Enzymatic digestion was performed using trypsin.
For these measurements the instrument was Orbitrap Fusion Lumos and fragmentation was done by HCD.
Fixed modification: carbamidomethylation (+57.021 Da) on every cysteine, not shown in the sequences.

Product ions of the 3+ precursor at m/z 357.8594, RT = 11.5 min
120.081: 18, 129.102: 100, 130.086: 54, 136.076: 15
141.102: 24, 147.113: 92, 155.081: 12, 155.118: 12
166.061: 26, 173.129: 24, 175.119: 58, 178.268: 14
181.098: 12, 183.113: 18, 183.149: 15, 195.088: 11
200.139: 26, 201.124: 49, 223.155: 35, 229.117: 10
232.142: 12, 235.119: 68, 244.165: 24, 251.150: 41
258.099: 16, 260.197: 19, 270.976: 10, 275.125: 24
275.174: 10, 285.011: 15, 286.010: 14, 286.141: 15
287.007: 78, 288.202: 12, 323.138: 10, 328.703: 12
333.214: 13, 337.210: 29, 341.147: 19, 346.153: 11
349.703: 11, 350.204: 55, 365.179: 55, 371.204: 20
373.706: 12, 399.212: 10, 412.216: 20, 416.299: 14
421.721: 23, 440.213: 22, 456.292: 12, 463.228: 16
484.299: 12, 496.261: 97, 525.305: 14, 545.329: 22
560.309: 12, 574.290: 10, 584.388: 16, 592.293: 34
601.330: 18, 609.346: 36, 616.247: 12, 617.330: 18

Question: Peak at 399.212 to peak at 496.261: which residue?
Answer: Taking the difference yields 97.049, in agreement with proline (P), residue mass 97.053.

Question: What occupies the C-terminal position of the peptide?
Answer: That is arginine (R).

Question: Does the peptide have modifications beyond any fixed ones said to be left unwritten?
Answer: No, there is none to report.

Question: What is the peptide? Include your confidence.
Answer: VEPHLPSHR
Conf.: 99%

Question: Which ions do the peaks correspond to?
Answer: 175.12 (y1), 399.21 (y3), 496.26 (y4), 609.35 (y5), 373.71 (y6(2+)), 229.12 (b2), 463.23 (b4), 201.12 (a2)

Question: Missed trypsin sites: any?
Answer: The peptide contains none.